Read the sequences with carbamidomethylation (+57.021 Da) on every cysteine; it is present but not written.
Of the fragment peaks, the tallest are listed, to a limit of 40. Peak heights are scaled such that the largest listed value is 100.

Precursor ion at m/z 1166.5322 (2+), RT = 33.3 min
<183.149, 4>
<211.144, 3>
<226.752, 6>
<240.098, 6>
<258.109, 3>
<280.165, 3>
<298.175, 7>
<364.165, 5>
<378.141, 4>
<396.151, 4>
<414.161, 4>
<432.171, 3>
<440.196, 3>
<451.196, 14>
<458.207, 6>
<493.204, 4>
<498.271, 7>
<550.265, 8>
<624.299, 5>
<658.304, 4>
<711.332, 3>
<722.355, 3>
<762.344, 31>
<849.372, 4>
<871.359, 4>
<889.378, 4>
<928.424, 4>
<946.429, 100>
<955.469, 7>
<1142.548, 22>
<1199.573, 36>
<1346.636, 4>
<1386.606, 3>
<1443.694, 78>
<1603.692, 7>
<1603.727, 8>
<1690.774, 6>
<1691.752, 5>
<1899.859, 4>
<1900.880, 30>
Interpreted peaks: 364.165 is y3+, 451.196 is y4+, 550.265 is y5+, 762.344 is y7+, 849.372 is y8+, 946.429 is y9+, 1142.548 is y11+, 1199.573 is y12+, 1346.636 is y13+, 1443.694 is y14+, 722.355 is y14++, 1603.727 is y15+, 1690.774 is y16+, 1900.880 is y18+, 258.109 is b2+, 432.171 is b4+, 889.378 is b8+, 928.424 is y9-H2O+, 240.098 is b2-H2O+, 414.161 is b4-H2O+, 624.299 is b6-H2O+, 711.332 is b7-H2O+, 871.359 is b8-H2O+, 183.149 is int(PL-CO), 211.144 is int(PL), 280.165 is int(SPL-H2O), 298.175 is int(SPL), 458.207 is int(PLSC), 498.271 is int(PFGPV)
What it could be: {"EQSSPLSCPFGPVPSPDVSGCK": "99%"}
Modifications: only the fixed ones
Monoisotopic mass: 2331.0511 Da
Precursor error: -0.6 ppm
Explained intensity: 89%
Bonds covered: 14 of 21
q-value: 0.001
Source protein: BATXPDE1 (A0A1L8D6B7)
Location: 493-514
Stretches of unproven order: E1-Q2, P5-L6, P12-V13, P16-D17, G20-K22

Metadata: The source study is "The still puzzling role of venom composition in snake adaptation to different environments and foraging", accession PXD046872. Cleavage enzyme: trypsin. Data acquired on Orbitrap Exploris 480.